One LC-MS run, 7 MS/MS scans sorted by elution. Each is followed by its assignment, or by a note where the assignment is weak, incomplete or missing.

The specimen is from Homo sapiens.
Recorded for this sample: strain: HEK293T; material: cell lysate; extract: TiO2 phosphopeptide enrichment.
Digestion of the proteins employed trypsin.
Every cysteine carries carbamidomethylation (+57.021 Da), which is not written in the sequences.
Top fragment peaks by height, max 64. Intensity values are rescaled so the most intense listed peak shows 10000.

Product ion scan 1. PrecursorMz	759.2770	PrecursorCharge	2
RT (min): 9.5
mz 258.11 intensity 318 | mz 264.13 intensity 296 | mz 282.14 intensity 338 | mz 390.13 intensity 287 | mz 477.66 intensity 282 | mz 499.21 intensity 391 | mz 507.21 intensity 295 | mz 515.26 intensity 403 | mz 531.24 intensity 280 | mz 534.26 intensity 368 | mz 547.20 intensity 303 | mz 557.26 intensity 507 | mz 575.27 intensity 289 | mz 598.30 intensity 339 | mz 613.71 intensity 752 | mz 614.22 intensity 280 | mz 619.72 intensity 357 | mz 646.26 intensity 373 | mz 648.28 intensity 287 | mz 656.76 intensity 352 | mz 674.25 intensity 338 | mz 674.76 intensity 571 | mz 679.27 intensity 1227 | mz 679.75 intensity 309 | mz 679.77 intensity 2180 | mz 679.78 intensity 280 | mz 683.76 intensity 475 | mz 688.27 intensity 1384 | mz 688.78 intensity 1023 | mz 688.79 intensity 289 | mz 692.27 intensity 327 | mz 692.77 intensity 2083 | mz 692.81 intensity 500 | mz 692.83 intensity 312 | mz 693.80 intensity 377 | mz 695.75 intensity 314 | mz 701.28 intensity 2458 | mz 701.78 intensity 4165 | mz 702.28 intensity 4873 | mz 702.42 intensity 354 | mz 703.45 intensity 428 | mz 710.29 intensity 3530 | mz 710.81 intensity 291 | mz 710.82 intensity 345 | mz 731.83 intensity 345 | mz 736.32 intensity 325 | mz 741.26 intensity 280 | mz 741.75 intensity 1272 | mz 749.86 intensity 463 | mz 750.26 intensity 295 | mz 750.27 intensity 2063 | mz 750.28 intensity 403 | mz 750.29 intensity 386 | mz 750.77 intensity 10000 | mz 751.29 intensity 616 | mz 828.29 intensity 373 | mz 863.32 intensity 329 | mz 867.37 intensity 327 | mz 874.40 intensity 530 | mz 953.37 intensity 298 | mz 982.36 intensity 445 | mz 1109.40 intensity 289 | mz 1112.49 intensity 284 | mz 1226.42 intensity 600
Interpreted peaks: 982.36: y8 | 1226.42: y10 | 613.71: y10^2 | 575.27: y5-98 | 507.21: y9-98^2 | 547.20: y9-18^2 | 646.26: y11-98^2 | 390.13: b3-17 | 828.29: b7-17 | 264.13: a2 | 710.29: parent-98^2 | 750.27: parent-18^2 | 750.77: parent-17^2
Match: QYDEDGHTS[Phospho]EEK
Confidence: low
Close rivals: QYDEDGHT[Phospho]SEEK (low)

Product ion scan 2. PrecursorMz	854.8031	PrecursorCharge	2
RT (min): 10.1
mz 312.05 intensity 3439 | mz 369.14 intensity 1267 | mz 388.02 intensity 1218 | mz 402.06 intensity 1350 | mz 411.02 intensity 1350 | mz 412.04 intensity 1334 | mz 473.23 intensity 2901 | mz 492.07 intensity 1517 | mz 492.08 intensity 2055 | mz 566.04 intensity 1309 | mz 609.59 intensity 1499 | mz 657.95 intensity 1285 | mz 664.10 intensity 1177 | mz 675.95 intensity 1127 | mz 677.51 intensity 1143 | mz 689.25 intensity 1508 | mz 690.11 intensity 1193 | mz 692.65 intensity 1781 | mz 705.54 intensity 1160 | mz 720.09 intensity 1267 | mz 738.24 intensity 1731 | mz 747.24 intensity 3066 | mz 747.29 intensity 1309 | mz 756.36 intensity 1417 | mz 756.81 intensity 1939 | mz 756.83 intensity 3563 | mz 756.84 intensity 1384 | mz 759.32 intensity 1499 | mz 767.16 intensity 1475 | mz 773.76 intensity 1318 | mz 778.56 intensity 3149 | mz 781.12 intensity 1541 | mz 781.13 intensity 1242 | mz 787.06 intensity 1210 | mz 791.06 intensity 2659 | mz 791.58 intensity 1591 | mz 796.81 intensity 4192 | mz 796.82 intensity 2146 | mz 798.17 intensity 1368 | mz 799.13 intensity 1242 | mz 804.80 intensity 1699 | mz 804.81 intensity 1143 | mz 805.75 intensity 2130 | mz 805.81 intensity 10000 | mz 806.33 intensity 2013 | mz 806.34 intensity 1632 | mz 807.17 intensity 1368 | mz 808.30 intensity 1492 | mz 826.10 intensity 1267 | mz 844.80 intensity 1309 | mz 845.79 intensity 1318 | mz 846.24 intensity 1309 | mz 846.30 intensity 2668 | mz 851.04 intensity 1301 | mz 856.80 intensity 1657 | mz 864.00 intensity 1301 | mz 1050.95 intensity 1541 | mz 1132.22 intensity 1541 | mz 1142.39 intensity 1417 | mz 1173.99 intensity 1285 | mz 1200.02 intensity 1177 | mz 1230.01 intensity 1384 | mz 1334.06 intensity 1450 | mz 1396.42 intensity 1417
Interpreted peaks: 473.23: y5 | 1142.39: y10 | 1396.42: y12 | 747.24: y13^2 | 738.24: y13-18^2 | 846.24: b7-17 | 805.81: parent-98^2 | 845.79: parent-18^2 | 846.30: parent-17^2
Match: SKPSS[Phospho]S[Phospho]EEDEGPGDK
Confidence: very low
Close rivals: SKPS[Phospho]SS[Phospho]EEDEGPGDK (very low); SKPS[Phospho]S[Phospho]SEEDEGPGDK (very low); S[Phospho]KPSSS[Phospho]EEDEGPGDK (very low)

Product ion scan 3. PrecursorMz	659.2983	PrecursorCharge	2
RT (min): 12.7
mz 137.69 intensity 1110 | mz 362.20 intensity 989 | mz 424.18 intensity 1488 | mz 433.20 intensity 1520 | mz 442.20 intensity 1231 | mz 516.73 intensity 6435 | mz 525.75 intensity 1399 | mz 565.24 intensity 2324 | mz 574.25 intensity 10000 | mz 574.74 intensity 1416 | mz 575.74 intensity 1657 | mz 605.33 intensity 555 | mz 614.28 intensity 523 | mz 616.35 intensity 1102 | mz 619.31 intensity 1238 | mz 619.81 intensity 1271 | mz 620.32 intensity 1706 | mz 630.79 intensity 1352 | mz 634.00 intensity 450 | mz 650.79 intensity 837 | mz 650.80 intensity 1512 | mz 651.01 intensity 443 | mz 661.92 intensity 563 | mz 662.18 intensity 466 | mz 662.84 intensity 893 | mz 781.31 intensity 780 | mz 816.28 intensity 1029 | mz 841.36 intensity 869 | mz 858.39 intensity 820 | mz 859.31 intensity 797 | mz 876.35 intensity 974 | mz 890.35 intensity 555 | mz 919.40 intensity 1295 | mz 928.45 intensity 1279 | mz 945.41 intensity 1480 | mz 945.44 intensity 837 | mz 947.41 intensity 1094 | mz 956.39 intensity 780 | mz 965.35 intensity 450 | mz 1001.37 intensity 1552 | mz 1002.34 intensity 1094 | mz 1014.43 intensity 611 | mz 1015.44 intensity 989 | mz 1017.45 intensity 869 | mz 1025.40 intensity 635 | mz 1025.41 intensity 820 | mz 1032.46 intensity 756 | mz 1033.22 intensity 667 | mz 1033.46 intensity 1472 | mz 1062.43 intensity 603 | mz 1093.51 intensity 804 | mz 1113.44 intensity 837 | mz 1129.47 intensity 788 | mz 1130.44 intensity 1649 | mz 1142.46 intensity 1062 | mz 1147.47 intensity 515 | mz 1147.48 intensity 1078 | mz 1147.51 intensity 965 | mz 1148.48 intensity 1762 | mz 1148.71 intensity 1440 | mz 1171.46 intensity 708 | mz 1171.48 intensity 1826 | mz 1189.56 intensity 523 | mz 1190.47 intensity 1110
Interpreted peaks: 362.20: y3 | 858.39: y6 | 945.41: y7 | 1032.46: y8 | 516.73: y8^2 | 1147.48: y9 | 574.25: y9^2 | 630.79: y10^2 | 956.39: b8 | 1171.48: b10 | 841.36: y6-17 | 1014.43: y8-18 | 1015.44: y8-17 | 1129.47: y9-18 | 1130.44: y9-17 | 565.24: y9-18^2 | 442.20: b5-18 | 1025.41: b9-18 | 650.79: parent-17^2
Match: GIDSSY[Phospho]RPSQK
Confidence: very high
Molecular formula: C52H85N16O22P | Monoisotopic mass: 1316.5762 Da | Bond coverage: 7 of 10

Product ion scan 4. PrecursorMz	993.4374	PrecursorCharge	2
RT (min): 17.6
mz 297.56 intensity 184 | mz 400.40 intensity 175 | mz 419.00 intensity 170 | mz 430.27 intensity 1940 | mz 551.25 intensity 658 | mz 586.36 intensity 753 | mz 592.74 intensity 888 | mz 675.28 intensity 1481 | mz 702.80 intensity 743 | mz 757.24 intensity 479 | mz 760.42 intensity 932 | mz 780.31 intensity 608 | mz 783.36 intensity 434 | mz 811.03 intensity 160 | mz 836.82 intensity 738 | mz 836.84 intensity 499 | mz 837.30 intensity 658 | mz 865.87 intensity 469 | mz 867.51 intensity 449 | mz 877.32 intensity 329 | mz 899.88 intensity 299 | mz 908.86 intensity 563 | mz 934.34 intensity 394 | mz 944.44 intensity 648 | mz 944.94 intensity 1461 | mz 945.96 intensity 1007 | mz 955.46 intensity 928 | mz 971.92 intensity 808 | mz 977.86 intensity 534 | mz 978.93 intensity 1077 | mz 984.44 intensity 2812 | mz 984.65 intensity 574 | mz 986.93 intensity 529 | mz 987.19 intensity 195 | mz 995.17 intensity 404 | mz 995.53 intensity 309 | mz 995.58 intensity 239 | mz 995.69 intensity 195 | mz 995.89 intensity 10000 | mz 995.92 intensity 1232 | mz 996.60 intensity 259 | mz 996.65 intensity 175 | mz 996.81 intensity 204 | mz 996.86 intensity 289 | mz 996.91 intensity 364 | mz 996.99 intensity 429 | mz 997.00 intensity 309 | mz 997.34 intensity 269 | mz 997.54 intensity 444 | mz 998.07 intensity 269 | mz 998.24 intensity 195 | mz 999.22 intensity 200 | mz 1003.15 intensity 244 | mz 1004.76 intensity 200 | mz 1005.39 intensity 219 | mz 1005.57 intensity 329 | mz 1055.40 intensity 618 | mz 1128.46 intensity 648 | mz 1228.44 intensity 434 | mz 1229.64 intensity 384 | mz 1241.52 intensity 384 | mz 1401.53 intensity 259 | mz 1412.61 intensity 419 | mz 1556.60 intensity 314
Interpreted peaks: 430.27: y4 | 586.36: y6 | 760.42: y8 | 1229.64: y12 | 865.87: y16^2 | 1556.60: b15 | 1128.46: b11-98 | 944.44: parent-98^2 | 984.44: parent-18^2
Match: ASPSCSS[Phospho]PTRDSSGVPVSK
Confidence: low
Close rivals: ASPSCS[Phospho]SPTRDSSGVPVSK (very low); ASPS[Phospho]CSSPTRDSSGVPVSK (very low)

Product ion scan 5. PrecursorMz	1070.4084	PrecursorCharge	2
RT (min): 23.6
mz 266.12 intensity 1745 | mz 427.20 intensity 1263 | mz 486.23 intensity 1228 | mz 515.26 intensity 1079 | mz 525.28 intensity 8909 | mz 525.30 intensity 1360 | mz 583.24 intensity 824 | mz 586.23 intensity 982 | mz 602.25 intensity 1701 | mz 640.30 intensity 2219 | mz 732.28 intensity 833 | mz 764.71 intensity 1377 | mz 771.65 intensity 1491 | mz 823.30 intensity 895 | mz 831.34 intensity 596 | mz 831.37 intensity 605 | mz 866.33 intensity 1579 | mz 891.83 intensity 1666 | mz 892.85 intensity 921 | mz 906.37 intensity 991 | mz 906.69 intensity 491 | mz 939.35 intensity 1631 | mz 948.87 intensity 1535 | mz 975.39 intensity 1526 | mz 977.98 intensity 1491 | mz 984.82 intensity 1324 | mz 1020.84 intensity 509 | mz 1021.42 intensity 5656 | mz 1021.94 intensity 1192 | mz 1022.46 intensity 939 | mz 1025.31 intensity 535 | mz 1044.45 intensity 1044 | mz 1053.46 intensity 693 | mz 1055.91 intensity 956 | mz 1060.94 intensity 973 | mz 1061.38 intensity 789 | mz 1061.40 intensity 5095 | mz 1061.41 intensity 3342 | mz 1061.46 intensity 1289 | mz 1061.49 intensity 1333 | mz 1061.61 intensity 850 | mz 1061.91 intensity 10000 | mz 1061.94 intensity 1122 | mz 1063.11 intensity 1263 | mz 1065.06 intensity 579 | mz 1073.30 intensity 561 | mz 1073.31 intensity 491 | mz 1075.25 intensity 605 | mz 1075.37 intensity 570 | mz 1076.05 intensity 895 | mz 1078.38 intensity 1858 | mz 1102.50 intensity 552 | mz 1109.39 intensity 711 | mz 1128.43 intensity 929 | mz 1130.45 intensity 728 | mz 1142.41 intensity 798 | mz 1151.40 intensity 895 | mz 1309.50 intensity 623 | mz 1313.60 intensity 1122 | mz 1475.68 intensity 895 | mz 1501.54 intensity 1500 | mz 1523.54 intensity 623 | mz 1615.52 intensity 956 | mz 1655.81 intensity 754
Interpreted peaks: 525.28: y5 | 640.30: y6 | 1128.43: y10 | 891.83: y15^2 | 486.23: b4 | 732.28: b6 | 831.37: b7 | 1615.52: b13 | 583.24: b5-18 | 1021.42: parent-98^2 | 1061.40: parent-18^2 | 1061.91: parent-17^2
Match: ELDQDMVT[Phospho]EDEDDPGSHK
Confidence: high
Molecular formula: C82H127N22O41PS | Monoisotopic mass: 2138.7987 Da | Bond coverage: 7 of 17

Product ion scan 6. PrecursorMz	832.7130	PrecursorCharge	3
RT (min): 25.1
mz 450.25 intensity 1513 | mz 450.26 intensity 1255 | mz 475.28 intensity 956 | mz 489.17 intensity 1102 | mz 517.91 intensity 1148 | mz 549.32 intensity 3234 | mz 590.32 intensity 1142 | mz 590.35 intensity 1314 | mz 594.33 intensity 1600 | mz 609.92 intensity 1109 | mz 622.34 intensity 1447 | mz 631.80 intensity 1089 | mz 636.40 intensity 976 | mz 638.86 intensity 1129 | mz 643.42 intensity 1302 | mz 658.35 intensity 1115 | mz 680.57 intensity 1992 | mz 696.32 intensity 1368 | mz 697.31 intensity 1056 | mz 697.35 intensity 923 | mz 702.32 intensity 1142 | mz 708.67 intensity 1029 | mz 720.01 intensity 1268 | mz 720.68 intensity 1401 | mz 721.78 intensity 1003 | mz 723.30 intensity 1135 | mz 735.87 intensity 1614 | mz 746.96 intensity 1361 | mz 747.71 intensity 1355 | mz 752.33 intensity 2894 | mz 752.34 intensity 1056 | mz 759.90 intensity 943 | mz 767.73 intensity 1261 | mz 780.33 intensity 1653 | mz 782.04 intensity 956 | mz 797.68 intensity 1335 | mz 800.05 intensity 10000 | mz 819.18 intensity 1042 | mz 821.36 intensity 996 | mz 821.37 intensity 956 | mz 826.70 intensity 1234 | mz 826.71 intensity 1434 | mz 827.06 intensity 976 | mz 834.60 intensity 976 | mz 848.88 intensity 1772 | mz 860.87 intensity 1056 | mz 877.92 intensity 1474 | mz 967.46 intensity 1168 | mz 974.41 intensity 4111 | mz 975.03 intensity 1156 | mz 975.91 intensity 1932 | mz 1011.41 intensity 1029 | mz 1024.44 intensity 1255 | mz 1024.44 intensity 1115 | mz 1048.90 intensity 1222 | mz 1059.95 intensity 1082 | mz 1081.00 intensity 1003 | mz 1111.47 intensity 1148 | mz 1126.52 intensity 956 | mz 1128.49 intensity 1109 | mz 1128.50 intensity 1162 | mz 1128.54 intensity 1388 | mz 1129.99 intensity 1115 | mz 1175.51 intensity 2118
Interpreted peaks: 475.28: y4 | 590.32: y5 | 967.46: y8 | 974.41: y17^2 | 752.33: y20^3 | 450.25: b4 | 549.32: b5 | 1011.41: b18^2 | 1111.47: b20^2 | 1175.51: b21^2 | 1126.52: b21-98^2 | 800.05: parent-98^3 | 826.71: parent-18^3
Match: LQHAVPADDGTTRS[Phospho]PS[Phospho]IDSIQK
Confidence: low
Close rivals: LQHAVPADDGTT[Phospho]RS[Phospho]PSIDSIQK (very low); LQHAVPADDGT[Phospho]TRS[Phospho]PSIDSIQK (very low); LQHAVPADDGTT[Phospho]RSPS[Phospho]IDSIQK (very low)

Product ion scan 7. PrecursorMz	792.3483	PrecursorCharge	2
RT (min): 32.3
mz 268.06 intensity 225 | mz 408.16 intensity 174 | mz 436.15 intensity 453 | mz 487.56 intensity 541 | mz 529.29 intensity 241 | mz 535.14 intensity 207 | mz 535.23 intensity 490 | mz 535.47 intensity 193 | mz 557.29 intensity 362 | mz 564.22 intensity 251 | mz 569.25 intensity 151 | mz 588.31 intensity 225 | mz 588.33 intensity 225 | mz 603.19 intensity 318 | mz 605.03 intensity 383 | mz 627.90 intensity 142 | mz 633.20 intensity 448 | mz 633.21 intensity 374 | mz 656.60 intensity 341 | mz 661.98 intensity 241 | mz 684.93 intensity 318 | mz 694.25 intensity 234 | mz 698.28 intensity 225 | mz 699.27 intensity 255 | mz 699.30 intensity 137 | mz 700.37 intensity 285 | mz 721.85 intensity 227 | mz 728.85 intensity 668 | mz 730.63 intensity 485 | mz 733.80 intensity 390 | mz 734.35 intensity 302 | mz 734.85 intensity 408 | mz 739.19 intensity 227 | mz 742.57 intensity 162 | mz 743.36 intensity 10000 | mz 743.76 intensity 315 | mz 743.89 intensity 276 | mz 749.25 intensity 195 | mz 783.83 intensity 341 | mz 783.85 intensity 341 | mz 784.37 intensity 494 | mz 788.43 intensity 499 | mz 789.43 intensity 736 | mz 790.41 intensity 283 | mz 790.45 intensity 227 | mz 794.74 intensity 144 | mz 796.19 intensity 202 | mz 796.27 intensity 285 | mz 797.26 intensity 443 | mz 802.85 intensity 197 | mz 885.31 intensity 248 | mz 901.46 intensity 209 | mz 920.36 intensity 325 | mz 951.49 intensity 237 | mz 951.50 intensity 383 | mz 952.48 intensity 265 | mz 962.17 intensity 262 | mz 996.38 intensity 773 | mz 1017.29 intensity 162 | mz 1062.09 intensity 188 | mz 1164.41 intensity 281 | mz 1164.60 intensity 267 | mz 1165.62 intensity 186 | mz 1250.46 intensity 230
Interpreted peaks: 588.31: y6 | 788.43: y8 | 951.49: y9 | 1164.60: y11 | 633.20: b5 | 796.27: b6 | 996.38: b8 | 436.15: b4-98 | 535.23: b5-98 | 698.28: b6-98 | 743.36: parent-98^2 | 783.83: parent-17^2 | 952.48: y9 iso1
Match: S[Phospho]HDNVYSLGGLEGR
Confidence: high
Molecular formula: C63H99N20O26P | Monoisotopic mass: 1582.6777 Da | Bond coverage: 4 of 13